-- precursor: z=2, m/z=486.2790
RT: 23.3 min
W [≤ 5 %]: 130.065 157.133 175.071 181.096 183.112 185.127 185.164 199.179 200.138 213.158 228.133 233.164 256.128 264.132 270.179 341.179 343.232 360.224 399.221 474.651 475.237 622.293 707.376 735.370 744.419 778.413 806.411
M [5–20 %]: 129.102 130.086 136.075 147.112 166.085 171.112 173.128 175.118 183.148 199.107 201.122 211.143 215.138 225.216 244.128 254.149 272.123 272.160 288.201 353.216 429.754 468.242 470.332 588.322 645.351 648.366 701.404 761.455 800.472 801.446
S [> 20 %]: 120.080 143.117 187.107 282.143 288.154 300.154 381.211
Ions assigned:
175.118: y1
288.201: y2
645.351: y5
744.419: y6
801.446: y7
171.112: b1
228.133: b2
143.117: a1
200.138: a2
Shortlist: {"[Carbamidomethyl]-LGVELDLR": "40%"}

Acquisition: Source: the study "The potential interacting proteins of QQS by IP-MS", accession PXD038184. This one is from Arabidopsis thaliana. The study looks for proteins that interact with QQS during Arabidopsis pollen development. Anther proteins from wild type and from plants overexpressing tagged QQS (35S:QQS-Flag or 35S:QQS-GFP) at flower stages 12-15 were immunoprecipitated with anti-Flag or GFP-Trap beads and analysed by mass spectrometry. Sample conditions: material: anthers; time: flower stage 12-15; extract: immunoprecipitate. Digestion protease: trypsin. Precursors were fragmented using HCD; instrument: LTQ.